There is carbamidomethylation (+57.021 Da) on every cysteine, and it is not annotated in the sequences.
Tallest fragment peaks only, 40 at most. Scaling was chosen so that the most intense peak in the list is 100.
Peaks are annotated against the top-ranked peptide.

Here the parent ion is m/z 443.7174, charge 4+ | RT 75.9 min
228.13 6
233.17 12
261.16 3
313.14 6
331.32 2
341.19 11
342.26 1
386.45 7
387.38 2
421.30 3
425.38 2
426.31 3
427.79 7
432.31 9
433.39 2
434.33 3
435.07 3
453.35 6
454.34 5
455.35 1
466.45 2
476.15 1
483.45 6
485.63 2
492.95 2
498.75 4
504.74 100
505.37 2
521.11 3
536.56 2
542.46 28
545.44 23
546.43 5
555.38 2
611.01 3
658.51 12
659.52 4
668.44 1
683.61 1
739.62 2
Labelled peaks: 421.30 y7^2, 611.01 y10^2 +LEH, 504.74 y13^3 +GPH, 542.46 y14^3 +I, 261.16 b2 +FI, 545.44 y9-H2O^2, 233.17 a2
Call: FIGPHLEHLDM(ox)FGDK
Conf.: 0.95
Elemental formula: C81H118N20O23S
Monoisotopic mass: 1770.8399 Da
Matched intensity: 58%
Backbone bonds with an ion: 4 of 14
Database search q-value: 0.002
Protein match: Pyruvate carboxylase (pycA, A0A0H3JRU9)
Measured neutral mass: 1770.840 Da
Residues the ladder does not order: G3-H5, L6-H8, L9-K15

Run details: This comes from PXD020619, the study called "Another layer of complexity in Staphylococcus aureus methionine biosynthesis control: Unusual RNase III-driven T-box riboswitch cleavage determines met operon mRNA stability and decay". This one is from Staphylococcus aureus subsp. aureus str. Newman. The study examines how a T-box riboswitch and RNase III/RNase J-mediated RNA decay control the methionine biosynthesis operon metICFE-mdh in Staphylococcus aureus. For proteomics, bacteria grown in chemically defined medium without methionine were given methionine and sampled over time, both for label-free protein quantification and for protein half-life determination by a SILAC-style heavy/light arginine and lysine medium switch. Recorded for this sample: strain: Newman; material: cells; medium: chemically defined medium without methionine; treatment: methionine addition after methionine deprivation; dose: 10 mM methionine; time: 60 min after methionine addition; method: Orbitrap Elite, label-free. The protein sample was treated with trypsin for digestion. The data were collected using CID fragmentation. Low-resolution MS/MS; allow 0.5 m/z on fragment masses.